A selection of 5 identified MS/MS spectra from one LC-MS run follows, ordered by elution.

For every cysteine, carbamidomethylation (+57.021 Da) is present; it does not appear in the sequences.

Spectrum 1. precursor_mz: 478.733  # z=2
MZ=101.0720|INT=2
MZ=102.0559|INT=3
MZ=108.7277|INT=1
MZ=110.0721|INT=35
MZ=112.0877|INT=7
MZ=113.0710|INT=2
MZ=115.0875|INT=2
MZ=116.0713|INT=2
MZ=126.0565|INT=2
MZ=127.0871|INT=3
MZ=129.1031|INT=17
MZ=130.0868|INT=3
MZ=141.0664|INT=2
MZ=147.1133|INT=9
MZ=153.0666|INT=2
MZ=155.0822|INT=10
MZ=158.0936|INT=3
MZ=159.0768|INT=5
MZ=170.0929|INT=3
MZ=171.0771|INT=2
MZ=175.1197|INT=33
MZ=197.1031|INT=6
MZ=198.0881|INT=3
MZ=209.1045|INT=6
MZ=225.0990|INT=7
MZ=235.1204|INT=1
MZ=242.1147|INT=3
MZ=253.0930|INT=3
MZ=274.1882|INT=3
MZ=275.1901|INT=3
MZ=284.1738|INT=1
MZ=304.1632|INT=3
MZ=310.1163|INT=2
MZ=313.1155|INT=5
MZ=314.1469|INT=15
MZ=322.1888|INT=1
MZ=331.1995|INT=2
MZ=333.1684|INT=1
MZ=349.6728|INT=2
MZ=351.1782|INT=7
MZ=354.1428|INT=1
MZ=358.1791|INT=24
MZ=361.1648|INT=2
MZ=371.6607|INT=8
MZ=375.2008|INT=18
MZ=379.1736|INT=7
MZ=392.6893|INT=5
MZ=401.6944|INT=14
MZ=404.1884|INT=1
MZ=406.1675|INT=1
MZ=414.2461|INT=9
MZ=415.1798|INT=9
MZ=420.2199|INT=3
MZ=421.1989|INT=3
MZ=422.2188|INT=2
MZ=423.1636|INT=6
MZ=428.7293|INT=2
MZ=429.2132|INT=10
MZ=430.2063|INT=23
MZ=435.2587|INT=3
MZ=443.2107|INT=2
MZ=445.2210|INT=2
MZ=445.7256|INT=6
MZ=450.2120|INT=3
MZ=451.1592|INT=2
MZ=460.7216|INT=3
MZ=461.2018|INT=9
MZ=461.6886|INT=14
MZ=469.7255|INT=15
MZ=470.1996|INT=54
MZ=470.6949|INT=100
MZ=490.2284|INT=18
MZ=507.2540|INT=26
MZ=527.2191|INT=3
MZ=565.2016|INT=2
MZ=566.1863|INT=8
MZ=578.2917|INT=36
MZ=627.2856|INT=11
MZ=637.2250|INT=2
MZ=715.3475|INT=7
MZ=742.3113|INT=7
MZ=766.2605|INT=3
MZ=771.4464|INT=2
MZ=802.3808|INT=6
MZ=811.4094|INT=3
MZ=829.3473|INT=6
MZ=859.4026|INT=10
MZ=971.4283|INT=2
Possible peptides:
- PGSHASSSAR - almost certain, 99%
Bonds covered: 7 of 9 | Protein: Splicing factor, arginine/serine-rich 19 (SCAF1, Q9H7N4) | Protein's organism: Homo sapiens
Assigned peaks:
imm H: 110.0721
imm R-NH3: 112.0877
a2: 127.0871
b2: 155.0822
y1-NH3: 158.0936
y1: 175.1197
b3: 242.1147
a4: 351.1782
y7²⁺: 358.1791
b4-H2O: 361.1648
b4: 379.1736
y8-H2O²⁺: 392.6893
y8²⁺: 401.6944
y4: 420.2199
y9-H2O²⁺: 421.1989
a5: 422.2188
y9²⁺: 430.2063
b5: 450.2120
prec-H2O²⁺: 469.7255
y5-NH3: 490.2284
y5: 507.2540
y6: 578.2917
y7: 715.3475
y8: 802.3808
y9: 859.4026

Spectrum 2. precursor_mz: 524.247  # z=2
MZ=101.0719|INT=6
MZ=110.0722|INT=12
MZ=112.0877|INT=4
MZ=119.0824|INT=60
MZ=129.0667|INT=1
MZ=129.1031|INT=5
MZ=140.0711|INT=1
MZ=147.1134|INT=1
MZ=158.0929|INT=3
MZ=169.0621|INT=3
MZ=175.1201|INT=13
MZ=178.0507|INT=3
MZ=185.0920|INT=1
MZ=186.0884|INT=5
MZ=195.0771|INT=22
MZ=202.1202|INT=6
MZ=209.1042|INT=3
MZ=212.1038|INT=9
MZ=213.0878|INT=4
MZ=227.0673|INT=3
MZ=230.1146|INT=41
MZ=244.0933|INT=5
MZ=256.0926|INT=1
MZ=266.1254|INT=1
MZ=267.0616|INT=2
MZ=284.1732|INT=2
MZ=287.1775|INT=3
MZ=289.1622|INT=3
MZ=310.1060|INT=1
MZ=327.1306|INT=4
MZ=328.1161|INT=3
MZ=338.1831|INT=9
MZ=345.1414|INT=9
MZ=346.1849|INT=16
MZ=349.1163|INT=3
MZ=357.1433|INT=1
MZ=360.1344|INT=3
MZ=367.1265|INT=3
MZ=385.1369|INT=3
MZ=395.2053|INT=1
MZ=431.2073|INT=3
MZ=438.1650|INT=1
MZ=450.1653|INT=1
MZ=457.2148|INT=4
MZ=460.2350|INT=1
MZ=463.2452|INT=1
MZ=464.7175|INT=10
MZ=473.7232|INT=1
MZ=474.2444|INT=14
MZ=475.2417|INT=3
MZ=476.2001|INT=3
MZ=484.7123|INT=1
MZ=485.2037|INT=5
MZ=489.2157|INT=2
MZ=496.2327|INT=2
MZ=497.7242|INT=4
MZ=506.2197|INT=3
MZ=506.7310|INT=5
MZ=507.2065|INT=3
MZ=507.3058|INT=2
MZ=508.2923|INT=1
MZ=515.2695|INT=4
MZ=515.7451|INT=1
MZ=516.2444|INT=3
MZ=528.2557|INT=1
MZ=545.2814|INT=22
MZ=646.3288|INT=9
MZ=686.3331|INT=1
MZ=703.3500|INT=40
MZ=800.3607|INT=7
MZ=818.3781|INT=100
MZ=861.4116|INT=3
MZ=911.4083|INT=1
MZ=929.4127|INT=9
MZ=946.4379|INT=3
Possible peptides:
- TQDGTAQGNR - almost certain, 99%
Bonds covered: 9 of 9 | Protein: Integrin beta-4 (ITGB4, P16144) | Protein's organism: Homo sapiens
Assigned peaks:
imm Q: 101.0719
imm R-NH3: 112.0877
y1-NH3: 158.0929
y1: 175.1201
int. QG: 186.0884
a2: 202.1202
b2-H2O: 212.1038
b2-NH3: 213.0878
b2: 230.1146
int. QD: 244.0933
y2: 289.1622
b3-H2O: 327.1306
b3-NH3: 328.1161
b3: 345.1414
y3: 346.1849
b4-NH3: 385.1369
y4-NH3: 457.2148
y9-H2O²⁺: 464.7175
y9²⁺: 473.7232
y4: 474.2444
b5-H2O: 485.2037
y5-NH3: 528.2557
y5: 545.2814
y6: 646.3288
y7: 703.3500
y8-H2O: 800.3607
y8: 818.3781
y9-NH3: 929.4127
y9: 946.4379

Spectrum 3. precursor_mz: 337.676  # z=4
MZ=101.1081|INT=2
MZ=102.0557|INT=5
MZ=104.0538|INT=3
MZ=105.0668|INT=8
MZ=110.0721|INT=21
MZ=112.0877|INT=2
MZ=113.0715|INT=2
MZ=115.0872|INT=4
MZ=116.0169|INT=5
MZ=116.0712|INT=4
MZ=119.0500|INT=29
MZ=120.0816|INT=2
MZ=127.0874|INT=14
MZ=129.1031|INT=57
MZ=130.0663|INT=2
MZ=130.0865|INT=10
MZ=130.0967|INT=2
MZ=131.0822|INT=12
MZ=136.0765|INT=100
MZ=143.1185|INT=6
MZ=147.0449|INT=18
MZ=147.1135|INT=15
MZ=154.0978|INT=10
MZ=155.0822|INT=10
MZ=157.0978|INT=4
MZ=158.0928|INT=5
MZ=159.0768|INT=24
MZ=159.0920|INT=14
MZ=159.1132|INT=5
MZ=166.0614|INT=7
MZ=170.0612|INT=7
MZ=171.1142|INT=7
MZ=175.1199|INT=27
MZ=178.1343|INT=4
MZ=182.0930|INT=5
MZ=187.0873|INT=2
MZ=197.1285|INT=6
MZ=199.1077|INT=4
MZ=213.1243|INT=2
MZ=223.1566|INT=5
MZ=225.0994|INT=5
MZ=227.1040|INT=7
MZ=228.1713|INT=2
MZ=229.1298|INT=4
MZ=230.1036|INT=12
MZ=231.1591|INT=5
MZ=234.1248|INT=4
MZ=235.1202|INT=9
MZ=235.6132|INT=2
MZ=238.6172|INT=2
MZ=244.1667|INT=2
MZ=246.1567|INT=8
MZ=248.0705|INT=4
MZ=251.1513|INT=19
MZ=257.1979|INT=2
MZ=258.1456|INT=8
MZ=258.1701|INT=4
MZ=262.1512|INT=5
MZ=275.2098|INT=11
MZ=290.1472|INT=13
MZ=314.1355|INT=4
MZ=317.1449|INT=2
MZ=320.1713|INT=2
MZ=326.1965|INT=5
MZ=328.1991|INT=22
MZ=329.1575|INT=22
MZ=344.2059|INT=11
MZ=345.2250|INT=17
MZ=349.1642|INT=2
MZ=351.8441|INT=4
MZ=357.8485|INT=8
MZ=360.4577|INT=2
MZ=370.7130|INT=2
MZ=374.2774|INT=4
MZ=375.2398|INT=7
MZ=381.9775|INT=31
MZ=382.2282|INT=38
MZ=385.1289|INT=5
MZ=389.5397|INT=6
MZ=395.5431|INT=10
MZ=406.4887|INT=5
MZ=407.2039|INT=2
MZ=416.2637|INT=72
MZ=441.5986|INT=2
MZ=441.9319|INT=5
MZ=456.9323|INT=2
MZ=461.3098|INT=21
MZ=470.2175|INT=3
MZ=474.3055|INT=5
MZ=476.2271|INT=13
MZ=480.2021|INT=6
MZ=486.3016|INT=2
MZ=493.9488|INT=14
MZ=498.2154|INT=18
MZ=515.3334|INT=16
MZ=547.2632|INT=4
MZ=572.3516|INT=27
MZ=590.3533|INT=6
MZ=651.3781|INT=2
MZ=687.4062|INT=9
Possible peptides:
- YLHSCPESVKK - almost certain, 99%
Bonds covered: 8 of 10 | Protein: 5'-nucleotidase domain-containing protein 1 (NT5DC1, Q5TFE4) | Protein's organism: Homo sapiens
Assigned peaks:
imm K: 101.1081
imm E: 102.0557
imm H: 110.0721
y1-H2O: 129.1031
y1-NH3: 130.0865
imm Y: 136.0765
y1: 147.1135
y4²⁺: 231.1591
y2-H2O: 257.1979
y2: 275.2098
int. PES: 314.1355
y6²⁺: 344.2059
y9³⁺: 357.8485
y3: 374.2774
int. HSC: 385.1289
y10³⁺: 395.5431
y4: 461.3098
int. LHSC: 498.2154
y5: 590.3533
y6: 687.4062

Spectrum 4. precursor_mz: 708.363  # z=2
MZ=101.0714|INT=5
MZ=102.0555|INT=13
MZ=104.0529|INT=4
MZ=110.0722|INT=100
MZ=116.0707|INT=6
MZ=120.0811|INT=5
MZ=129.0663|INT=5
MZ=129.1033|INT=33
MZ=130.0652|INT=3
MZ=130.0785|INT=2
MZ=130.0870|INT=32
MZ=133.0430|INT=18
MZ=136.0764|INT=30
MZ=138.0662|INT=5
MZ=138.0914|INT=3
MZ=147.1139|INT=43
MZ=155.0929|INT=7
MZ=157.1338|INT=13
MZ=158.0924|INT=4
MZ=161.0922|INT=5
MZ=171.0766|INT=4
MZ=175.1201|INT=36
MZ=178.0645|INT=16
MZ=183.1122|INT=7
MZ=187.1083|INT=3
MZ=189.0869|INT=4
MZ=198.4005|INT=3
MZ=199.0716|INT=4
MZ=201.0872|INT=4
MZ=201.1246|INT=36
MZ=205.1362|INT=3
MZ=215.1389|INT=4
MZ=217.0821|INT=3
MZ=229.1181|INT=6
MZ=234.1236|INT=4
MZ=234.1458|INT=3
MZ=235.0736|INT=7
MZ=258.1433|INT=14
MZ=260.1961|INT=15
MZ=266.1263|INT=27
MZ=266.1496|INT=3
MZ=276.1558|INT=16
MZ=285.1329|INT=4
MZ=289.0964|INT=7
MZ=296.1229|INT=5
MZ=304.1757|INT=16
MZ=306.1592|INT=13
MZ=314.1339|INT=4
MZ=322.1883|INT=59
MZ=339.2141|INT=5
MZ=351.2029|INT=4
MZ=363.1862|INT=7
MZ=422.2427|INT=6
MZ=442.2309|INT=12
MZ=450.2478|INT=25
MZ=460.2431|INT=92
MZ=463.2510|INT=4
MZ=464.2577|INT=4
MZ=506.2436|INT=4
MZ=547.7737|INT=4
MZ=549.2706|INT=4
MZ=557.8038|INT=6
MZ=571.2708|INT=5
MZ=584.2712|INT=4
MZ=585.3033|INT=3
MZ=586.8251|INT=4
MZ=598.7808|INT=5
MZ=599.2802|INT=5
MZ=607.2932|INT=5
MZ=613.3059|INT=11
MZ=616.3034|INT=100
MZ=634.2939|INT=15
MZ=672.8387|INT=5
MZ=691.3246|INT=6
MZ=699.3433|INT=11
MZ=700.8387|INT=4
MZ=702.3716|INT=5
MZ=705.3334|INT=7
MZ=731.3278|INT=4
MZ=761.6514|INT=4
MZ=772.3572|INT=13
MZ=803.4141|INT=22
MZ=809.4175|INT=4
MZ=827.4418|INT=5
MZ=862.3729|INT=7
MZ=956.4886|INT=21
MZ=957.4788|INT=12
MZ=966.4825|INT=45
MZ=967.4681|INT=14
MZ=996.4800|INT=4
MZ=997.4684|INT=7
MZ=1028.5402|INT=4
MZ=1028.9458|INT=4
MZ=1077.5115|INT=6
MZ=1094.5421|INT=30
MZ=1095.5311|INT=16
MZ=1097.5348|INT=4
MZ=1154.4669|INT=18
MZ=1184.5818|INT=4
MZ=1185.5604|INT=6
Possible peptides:
- ALHQYTLEPSEK - highly likely, 90%
Bonds covered: 11 of 11 | Protein: Coatomer subunit gamma-2 (COPG2, Q9UBF2) | Protein's organism: Homo sapiens
Assigned peaks:
imm Q: 101.0714
imm E: 102.0555
imm H: 110.0722
y1-H2O: 129.1033
y1-NH3: 130.0870
imm Y: 136.0764
y1: 147.1139
a2: 157.1338
int. SE-CO: 189.0869
int. SE-H2O: 199.0716
int. TL: 215.1389
int. SE: 217.0821
y2-H2O: 258.1433
int. HQ: 266.1263
y2: 276.1558
int. EPS-H2O: 296.1229
b3-H2O: 304.1757
int. EPS: 314.1339
b3: 322.1883
y3: 363.1862
y4-H2O: 442.2309
b4: 450.2478
y4: 460.2431
y9²⁺: 547.7737
y5-H2O: 571.2708
y10-H2O²⁺: 607.2932
b5: 613.3059
y10²⁺: 616.3034
y11²⁺: 672.8387
y6: 702.3716
y7: 803.4141
b7: 827.4418
b8: 956.4886
y8: 966.4825
y9-NH3: 1077.5115
y9: 1094.5421

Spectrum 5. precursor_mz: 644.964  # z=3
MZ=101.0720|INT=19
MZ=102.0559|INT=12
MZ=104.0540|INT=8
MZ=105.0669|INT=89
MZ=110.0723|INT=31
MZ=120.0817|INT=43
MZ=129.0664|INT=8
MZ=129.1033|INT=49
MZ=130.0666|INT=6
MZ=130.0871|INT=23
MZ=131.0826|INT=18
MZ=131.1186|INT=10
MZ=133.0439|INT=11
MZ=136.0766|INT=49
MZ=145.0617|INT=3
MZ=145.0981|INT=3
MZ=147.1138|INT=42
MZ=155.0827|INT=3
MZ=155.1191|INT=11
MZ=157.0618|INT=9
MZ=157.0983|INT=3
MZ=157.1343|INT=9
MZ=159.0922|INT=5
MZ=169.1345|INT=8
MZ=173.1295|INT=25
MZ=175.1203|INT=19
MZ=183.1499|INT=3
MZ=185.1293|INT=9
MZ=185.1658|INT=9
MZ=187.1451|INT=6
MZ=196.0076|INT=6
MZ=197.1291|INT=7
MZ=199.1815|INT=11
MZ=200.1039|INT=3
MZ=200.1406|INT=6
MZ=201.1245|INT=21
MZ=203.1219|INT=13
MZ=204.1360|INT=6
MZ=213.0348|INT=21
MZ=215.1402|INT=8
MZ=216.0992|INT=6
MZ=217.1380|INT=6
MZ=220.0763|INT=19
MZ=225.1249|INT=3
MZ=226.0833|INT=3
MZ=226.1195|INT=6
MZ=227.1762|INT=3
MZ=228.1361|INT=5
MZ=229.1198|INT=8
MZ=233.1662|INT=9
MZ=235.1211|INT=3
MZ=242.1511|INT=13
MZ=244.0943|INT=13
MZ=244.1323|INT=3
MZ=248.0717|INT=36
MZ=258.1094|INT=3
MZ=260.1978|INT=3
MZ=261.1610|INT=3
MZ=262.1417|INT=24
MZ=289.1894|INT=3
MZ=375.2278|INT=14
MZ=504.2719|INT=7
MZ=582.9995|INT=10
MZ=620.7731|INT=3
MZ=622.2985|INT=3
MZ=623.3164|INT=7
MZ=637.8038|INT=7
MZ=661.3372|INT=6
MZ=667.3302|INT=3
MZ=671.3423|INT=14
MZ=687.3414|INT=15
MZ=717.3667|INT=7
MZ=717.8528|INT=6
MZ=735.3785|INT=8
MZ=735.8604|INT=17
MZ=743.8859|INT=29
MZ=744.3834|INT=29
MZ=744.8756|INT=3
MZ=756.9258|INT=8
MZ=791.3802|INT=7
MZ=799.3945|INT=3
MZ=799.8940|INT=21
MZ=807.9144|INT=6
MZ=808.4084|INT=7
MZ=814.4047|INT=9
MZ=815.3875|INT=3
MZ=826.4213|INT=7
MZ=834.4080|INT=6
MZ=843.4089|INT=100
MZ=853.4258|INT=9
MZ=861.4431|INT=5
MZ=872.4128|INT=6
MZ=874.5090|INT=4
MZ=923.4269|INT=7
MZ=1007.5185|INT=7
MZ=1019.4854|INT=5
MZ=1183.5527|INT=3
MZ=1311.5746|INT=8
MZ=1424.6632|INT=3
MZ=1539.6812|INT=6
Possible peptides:
- SCSQEERIEFYELDK - almost certain, 99%
Bonds covered: 11 of 14 | Protein: Phosphomannomutase 2 (PMM2, O15305) | Protein's organism: Homo sapiens
Assigned peaks:
imm Q: 101.0720
imm E: 102.0559
imm F: 120.0817
y1-H2O: 129.1033
y1-NH3: 130.0871
imm C(cam): 133.0439
imm Y: 136.0766
y1: 147.1138
a2: 220.0763
y2-H2O: 244.1323
b2: 248.0717
y2: 262.1417
y3: 375.2278
y4: 504.2719
y5: 667.3302
y10²⁺: 671.3423
y11²⁺: 735.8604
y12-NH3²⁺: 791.3802
y12²⁺: 799.8940
y6: 814.4047
y13-H2O²⁺: 834.4080
y13²⁺: 843.4089
y14²⁺: 923.4269

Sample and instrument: This sample is of Homo sapiens origin. Conditions of this sample: material: cell line; clinical group: cervical cancer; strain: ME180. The proteins were cleaved with trypsin. How were the ions fragmented? By HCD.